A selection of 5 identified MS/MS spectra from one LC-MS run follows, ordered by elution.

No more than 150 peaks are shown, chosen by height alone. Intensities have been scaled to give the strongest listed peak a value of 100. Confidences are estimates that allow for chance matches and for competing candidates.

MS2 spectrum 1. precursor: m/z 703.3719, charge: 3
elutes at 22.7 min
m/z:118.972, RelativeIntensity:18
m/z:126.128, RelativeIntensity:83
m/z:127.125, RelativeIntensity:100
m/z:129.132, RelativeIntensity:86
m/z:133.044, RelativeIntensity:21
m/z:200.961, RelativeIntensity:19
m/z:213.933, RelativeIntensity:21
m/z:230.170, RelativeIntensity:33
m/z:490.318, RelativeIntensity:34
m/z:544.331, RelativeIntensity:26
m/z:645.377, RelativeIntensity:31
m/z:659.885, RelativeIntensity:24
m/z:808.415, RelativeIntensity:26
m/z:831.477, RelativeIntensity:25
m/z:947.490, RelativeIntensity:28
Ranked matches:
1. (+229.16)-NTVTVSPDGSLC(+57.02)ASGGK(+229.16): 0.90
Matched peaks: y(3) = 490.318; y(6) = 808.415; b(3) = 544.331; b(4) = 645.377; b(6) = 831.477; imm C(cam) = 133.044; cleaved tag = 230.170; reporter = 126.128; reporter = 127.125; reporter = 129.132

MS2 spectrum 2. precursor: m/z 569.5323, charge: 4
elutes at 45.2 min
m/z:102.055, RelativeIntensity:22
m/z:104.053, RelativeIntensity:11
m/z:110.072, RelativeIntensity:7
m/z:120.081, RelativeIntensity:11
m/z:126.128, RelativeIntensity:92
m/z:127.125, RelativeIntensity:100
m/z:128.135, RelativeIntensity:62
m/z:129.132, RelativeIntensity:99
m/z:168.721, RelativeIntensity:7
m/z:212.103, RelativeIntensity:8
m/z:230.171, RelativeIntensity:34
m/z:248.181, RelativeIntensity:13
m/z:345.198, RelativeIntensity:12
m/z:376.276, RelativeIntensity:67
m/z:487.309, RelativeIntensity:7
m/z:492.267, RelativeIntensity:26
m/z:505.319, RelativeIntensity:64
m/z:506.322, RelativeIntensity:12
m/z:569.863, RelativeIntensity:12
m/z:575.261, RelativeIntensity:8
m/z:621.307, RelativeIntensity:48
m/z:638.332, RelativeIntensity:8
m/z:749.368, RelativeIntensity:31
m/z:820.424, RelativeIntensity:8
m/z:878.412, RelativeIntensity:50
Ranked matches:
1. (+229.16)-DFEQEMGTAASSSSLEK(+229.16): 0.90
Matched peaks: y(1) = 376.276; y(2) = 505.319; b(1) = 345.198; b(2) = 492.267; b(3) = 621.307; b(4) = 749.368; b(5) = 878.412; y(2)-18 = 487.309; imm E = 102.055; imm M = 104.053; imm F = 120.081; cleaved tag = 230.171; reporter = 126.128; reporter = 127.125; reporter = 128.135; reporter = 129.132; y(2) iso1 = 506.322

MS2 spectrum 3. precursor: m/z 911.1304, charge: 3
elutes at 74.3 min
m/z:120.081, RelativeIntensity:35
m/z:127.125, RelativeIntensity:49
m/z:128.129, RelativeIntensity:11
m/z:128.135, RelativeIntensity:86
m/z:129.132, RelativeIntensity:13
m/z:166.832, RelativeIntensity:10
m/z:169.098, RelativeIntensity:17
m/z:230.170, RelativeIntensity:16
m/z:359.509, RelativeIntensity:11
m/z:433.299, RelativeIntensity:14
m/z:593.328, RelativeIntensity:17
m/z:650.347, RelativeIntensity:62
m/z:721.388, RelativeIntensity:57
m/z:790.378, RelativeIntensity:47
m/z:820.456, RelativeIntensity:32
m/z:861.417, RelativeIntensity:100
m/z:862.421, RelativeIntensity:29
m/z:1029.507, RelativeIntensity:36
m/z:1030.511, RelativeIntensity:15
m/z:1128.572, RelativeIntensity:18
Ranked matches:
1. (+229.16)-ENSTEAPAVFTGDTLFVAGC(+57.02)GK(+229.16) selected as M+2: 0.90
Matched peaks: y(2) = 433.299; y(3) = 593.328; y(4) = 650.347; y(5) = 721.388; y(6) = 820.456; b(5) = 790.378; b(6) = 861.417; b(8) = 1029.507; b(9) = 1128.572; internal-AP = 169.098; imm F = 120.081; cleaved tag = 230.170; reporter = 127.125; reporter = 128.129; reporter = 128.135; reporter = 129.132; b(6) iso1 = 862.421; b(8) iso1 = 1030.511

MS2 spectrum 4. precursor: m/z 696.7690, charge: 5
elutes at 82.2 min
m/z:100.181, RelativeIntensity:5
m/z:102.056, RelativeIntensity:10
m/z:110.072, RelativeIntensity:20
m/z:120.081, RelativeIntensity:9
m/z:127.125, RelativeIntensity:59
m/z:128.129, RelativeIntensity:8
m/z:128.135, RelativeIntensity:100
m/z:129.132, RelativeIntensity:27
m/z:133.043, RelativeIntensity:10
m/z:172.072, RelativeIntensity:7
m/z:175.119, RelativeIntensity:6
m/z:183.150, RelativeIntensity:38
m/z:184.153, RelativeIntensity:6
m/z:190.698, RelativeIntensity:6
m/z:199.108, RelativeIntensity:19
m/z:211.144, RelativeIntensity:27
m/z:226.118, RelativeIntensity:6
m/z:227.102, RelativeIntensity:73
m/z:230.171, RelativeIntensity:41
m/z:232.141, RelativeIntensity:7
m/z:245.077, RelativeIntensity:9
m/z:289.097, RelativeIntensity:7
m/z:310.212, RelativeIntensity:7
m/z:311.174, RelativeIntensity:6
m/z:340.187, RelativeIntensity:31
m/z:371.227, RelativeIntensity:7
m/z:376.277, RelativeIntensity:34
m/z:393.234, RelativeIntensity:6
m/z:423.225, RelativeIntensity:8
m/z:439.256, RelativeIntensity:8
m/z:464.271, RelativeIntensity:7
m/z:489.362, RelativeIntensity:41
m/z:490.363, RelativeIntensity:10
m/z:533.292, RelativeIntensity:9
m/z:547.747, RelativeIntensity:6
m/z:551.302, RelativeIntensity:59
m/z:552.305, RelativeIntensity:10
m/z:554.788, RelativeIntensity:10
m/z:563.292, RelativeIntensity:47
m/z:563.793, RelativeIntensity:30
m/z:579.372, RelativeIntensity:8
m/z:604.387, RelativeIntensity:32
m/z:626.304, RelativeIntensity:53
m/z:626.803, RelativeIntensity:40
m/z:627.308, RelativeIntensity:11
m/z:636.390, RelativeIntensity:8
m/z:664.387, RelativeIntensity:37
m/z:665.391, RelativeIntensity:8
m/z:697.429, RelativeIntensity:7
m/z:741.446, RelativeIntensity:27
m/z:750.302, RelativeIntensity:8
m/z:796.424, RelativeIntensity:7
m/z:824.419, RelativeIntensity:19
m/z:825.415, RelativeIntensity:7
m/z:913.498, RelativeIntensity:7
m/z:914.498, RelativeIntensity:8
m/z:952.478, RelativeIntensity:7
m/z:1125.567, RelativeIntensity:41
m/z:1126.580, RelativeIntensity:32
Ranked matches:
1. (+229.16)-YASIC(+57.02)QQNGLVPIVEPEILPDGDHDLK(+229.16) selected as M+1: 0.90
Matched peaks: y(1) = 376.277; y(2) = 489.362; y(3) = 604.387; y(4) = 741.446; y(4)^2+ = 371.227; y(6) = 913.498; y(8) = 1125.567; y(8)^2+ = 563.292; b(1) = 393.234; b(2) = 464.271; b(3) = 551.302; b(4) = 664.387; b(5) = 824.419; b(6) = 952.478; b(3)-18 = 533.292; a(4) = 636.390; a(5) = 796.424; internal-NG = 172.072; internal-PI-28 = 183.150; internal-EP-28 = 199.108; internal-PI = 211.144; internal-EP = 227.102; internal-C(+57.02)Q = 289.097; internal-LVP = 310.212; internal-PEI = 340.187; internal-PIVE = 439.256; imm E = 102.056; imm H = 110.072; imm C(cam) = 133.043; cleaved tag = 230.171; reporter = 127.125; reporter = 128.129; reporter = 128.135; reporter = 129.132; internal-PI-28 iso1 = 184.153; y(2) iso1 = 490.363; b(3) iso1 = 552.305; y(8)^2+ iso1 = 563.793; b(4) iso1 = 665.391; b(5) iso1 = 825.415; y(6) iso1 = 914.498; y(8) iso1 = 1126.580

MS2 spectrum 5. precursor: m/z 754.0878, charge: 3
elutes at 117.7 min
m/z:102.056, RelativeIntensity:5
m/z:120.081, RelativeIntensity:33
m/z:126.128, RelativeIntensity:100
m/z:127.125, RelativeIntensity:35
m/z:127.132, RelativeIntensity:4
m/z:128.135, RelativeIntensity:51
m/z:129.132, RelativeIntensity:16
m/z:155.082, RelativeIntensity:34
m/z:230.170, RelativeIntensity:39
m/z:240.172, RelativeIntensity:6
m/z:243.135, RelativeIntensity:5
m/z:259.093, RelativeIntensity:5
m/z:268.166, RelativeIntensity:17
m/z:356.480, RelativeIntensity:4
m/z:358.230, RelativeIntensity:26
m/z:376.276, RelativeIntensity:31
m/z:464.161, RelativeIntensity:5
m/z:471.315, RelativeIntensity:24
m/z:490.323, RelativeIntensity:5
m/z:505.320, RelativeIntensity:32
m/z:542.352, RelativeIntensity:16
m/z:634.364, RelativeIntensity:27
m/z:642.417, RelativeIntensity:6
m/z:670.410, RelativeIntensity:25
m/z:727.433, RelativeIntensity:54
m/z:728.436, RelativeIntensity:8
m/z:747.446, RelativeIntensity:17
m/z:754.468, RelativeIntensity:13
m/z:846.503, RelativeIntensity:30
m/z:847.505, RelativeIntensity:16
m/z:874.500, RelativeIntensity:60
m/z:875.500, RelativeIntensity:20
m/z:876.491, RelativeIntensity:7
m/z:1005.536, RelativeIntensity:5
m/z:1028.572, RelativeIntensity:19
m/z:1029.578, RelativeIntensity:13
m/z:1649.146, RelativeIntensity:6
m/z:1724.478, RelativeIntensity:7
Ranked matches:
1. (+229.16)-QIAQGFPGLIEELEEK(+229.16) selected as M+1: 0.99
Matched peaks: y(1) = 376.276; y(2) = 505.320; y(3) = 634.364; y(4) = 747.446; y(5) = 876.491; y(6) = 1005.536; b(1) = 358.230; b(2) = 471.315; b(3) = 542.352; b(4) = 670.410; b(5) = 727.433; b(6) = 874.500; b(8) = 1028.572; a(4) = 642.417; a(6) = 846.503; internal-PG = 155.082; internal-IE = 243.135; internal-EE = 259.093; internal-PGL = 268.166; imm E = 102.056; imm F = 120.081; cleaved tag = 230.170; reporter = 126.128; reporter = 127.125; reporter = 127.132; reporter = 128.135; reporter = 129.132; b(5) iso1 = 728.436; a(6) iso1 = 847.505; b(6) iso1 = 875.500; b(8) iso1 = 1029.578

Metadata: The sample was prepared from Danio rerio. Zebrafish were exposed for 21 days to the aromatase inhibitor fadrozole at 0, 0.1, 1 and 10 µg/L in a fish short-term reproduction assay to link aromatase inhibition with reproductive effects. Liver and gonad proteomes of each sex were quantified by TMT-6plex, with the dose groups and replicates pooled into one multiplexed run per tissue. Sample details: material: liver; time: 21 days exposure. Digest: trypsin. Instrument of acquisition: Q Exactive.